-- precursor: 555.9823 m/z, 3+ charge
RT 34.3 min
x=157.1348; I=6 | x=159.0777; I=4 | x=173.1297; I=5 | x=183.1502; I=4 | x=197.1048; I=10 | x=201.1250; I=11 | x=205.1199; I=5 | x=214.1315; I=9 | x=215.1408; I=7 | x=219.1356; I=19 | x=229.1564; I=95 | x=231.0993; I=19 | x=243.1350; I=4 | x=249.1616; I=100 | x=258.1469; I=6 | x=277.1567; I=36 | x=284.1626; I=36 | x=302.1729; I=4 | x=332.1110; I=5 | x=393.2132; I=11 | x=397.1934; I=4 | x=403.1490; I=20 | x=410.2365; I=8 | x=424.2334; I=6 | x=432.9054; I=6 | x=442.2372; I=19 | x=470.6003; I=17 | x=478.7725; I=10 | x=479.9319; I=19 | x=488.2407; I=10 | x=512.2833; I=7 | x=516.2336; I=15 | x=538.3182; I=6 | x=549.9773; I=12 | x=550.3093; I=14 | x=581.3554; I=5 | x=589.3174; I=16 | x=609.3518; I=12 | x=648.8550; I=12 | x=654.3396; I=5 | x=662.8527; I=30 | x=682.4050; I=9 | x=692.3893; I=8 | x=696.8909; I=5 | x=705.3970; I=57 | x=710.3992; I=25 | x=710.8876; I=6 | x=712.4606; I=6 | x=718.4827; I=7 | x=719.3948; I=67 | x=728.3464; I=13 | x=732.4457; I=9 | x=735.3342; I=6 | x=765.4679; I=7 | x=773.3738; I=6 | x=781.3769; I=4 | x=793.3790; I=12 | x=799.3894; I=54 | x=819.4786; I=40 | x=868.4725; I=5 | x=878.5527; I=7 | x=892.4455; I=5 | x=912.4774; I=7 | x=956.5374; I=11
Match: GRPGIGATHSSRFIPL, very strong
Theoretical neutral mass: 1664.9111 Da | Intensity explained: 39% | Species: Homo sapiens | Order taken from the database: G1-R2, P3-G6, S11-R12, P15-L16
Ion assignments: 197.1048 b2-NH3, 214.1315 b2, 229.1564 y2, 424.2334 b9++, 478.7725 y8++, 538.3182 b6, 549.9773 precursor-H2O+++, 550.3093 precursor-NH3+++, 581.3554 a7, 589.3174 b12++, 609.3518 b7, 654.3396 b13-NH3++, 662.8527 b13++, 682.4050 a8, 692.3893 b8-H2O, 710.3992 b8, 710.8876 b14-NH3++, 719.3948 b14++, 732.4457 y6, 819.4786 y7, 956.5374 y8

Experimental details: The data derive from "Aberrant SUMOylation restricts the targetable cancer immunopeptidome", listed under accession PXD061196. This sample is of Homo sapiens origin. Sample details: strain: Karpas-1106P; material: cells (cell line); health: primary mediastinal large B-cell lymphoma; extract: HLA class-I bound peptides (W6/32 immunopurification). No protease digestion was performed before the peptides were measured. Note that the data were acquired on Q Exactive with HCD fragmentation.